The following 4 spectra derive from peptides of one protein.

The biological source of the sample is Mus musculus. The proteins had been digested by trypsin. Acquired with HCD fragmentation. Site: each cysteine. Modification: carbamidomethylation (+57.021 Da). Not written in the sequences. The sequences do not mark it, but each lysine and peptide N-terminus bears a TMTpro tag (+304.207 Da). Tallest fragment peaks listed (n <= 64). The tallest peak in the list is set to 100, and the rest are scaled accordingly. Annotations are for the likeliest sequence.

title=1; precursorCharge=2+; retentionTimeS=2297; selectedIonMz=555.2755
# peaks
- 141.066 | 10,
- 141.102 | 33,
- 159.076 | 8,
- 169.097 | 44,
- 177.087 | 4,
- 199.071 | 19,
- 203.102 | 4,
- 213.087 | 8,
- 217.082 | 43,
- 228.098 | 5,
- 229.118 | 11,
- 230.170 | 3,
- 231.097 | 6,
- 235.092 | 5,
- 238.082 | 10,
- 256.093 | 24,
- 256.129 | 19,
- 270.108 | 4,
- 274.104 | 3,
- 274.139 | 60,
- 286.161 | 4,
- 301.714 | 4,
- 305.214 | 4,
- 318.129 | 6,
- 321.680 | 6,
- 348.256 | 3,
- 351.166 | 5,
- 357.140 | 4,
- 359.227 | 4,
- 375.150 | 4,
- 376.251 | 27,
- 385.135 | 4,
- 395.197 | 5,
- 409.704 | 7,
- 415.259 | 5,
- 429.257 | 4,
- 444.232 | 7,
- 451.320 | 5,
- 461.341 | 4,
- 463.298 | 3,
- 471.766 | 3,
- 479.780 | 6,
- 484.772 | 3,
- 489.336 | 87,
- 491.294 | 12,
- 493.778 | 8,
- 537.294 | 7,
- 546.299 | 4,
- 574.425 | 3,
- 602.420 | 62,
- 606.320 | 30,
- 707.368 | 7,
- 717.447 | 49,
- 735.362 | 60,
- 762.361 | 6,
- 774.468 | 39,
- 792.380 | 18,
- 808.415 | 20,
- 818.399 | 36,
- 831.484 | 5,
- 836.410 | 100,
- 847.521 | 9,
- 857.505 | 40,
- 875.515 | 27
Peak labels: b4 at 836.410, y3 at 274.139, b3 at 735.362, b4-H2O at 818.399, b2 at 606.320, a4 at 808.415, y3-H2O at 256.129, b1 at 491.294, y2-H2O at 159.076, a3 at 707.368, intact tag at 305.214, y2 at 177.087, a1 at 463.298
Candidate: WDETPAS (0.90)

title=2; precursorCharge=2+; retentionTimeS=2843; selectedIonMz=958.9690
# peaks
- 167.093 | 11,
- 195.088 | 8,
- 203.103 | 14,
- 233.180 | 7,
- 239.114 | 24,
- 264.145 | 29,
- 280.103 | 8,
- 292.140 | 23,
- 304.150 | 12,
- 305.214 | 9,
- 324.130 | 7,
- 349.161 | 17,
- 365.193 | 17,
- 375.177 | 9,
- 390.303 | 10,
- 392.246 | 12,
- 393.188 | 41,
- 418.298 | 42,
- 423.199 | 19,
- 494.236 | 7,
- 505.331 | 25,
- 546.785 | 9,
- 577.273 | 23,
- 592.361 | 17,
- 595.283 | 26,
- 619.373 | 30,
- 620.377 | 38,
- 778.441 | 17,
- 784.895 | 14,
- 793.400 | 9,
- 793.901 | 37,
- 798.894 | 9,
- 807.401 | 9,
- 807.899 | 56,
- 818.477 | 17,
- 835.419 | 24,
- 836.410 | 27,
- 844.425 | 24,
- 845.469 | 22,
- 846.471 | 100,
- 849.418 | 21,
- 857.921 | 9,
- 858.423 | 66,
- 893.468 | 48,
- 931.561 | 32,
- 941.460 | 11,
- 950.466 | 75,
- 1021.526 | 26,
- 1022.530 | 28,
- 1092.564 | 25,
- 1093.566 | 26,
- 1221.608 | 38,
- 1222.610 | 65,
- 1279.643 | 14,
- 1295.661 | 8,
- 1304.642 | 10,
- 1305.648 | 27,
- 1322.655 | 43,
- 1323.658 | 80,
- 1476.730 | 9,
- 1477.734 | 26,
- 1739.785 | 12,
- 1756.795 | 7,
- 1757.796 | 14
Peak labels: b5 at 893.468, b9 at 1322.655, b1 at 418.298, int. TPGH at 393.188, b8 at 1221.608, b6 M+1 at 1022.530, y6 at 595.283, b6 at 1021.526, b7 M+1 at 1093.566, b7 at 1092.564, b2 at 505.331, y6-H2O at 577.273, int. PGH at 292.140, y4-H2O at 423.199, b3 at 592.361, b4 at 778.441, y2 at 203.103, y3 at 304.150, a1 at 390.303, b9-H2O at 1304.642, b11 at 1476.730, intact tag at 305.214, b13 2+ at 857.921, b12 2+ at 807.401
Candidate: LSSWDQAETPGHTPS (0.99)

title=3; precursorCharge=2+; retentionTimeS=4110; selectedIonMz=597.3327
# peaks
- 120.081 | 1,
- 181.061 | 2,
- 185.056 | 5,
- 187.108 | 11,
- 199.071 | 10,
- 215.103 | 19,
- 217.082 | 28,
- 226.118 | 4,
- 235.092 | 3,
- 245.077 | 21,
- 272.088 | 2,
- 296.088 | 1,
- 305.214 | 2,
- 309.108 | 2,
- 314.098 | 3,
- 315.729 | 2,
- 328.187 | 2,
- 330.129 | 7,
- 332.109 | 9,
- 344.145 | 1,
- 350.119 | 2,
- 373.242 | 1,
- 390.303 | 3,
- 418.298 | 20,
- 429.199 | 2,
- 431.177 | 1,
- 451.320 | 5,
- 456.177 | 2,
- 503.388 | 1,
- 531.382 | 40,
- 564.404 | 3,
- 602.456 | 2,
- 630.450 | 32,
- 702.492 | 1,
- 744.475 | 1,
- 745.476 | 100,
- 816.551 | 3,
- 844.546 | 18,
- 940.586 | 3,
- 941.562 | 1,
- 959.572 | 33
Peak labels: b4 at 745.476, b2 at 531.382, b6 at 959.572, b3 at 630.450, y2-H2O at 217.082, int. DE at 245.077, b1 at 418.298, int. VD at 215.103, b5 at 844.546, int. VD-CO at 187.108, y3-H2O at 332.109, int. DVD at 330.129, a1 at 390.303, a5 at 816.551, y2 at 235.092, intact tag at 305.214, int. LVD at 328.187, int. VDVD at 429.199, a3 at 602.456, y3 at 350.119, int. VDE at 344.145, a2 at 503.388, y4-H2O at 431.177, b6-H2O at 941.562
Candidate: LLVDVDES (0.99)

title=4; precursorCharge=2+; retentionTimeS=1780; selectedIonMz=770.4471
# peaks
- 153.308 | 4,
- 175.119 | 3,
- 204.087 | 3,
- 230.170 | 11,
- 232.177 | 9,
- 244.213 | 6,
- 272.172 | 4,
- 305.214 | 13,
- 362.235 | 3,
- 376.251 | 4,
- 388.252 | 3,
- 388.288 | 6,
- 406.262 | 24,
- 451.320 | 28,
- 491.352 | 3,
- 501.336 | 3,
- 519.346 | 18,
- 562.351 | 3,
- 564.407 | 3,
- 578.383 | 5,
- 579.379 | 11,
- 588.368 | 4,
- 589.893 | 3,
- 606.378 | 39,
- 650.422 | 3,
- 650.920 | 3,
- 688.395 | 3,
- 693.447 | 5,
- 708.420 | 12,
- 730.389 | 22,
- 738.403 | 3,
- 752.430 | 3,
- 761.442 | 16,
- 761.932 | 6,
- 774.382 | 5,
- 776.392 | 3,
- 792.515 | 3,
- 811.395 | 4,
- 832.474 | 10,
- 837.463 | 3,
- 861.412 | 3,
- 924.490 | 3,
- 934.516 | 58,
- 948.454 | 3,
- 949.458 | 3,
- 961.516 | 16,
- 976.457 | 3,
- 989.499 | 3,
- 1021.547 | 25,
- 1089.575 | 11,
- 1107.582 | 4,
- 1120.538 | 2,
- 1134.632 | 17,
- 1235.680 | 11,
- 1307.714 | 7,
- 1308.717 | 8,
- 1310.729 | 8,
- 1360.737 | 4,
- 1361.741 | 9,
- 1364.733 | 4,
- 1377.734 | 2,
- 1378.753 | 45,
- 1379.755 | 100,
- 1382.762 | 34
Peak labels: y5 at 934.516, b3 at 606.378, y1 at 451.320, y6 at 1021.547, b1 at 406.262, b2 at 519.346, y7 at 1134.632, b6 at 961.516, prec-H2O 2+ at 761.442, intact tag at 305.214, y3 at 708.420, b7 at 1089.575, y2 at 579.379, b5 at 832.474, prec-NH3 2+ at 761.932, a3 at 578.383, b3-H2O at 588.368, y2-NH3 at 562.351, y4 at 837.463, a2 at 491.352, b2-H2O at 501.336
Candidate: TLSPEEQK (0.99)

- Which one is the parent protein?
  Splicing factor 3B subunit 1 (Sf3b1, Q99NB9).

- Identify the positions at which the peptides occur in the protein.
  LSSWDQAETPGHTPS (215-229), WDETPAS (338-344), LLVDVDES (478-485), TLSPEEQK (486-493).

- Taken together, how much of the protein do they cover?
  Together they cover 38 out of 1304 residues (3%).